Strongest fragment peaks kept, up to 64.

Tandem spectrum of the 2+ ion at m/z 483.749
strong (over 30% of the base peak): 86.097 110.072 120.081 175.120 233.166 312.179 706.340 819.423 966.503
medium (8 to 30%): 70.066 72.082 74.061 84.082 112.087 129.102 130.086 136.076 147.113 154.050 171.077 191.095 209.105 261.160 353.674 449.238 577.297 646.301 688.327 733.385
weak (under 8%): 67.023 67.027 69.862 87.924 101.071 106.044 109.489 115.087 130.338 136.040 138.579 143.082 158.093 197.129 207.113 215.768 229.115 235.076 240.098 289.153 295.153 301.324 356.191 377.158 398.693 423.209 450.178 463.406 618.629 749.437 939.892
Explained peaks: immonium L/I 86.097 | immonium Q 101.071 | immonium H 110.072 | immonium R-17 112.087 | immonium F 120.081 | y1-17 158.093 | y1 175.120 | a2 233.166 | b2 261.160 | y4(2+) 289.153 | y2-17 295.153 | y2 312.179 | y5(2+) 353.674 | y3 449.238 | y4 577.297 | y5-18 688.327 | y5 706.340 | y6 819.423
Top hit: FIEQHHR
Confidence: 0.99
Protein's organism: Streptomyces rimosus; Peptide ends: one end was not made by the enzyme

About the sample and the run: The biological material was derived from Streptomyces rimosus subsp. rimosus. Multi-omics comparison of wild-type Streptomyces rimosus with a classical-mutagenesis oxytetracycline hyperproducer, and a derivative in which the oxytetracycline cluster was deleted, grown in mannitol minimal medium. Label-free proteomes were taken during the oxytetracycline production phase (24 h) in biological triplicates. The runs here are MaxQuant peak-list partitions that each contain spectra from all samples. Sample details: material: cells. The proteins were cleaved with trypsin. Source instrument: Q Exactive HF. Fragment peaks have been charge-reduced to 1+ wherever their charge could be determined.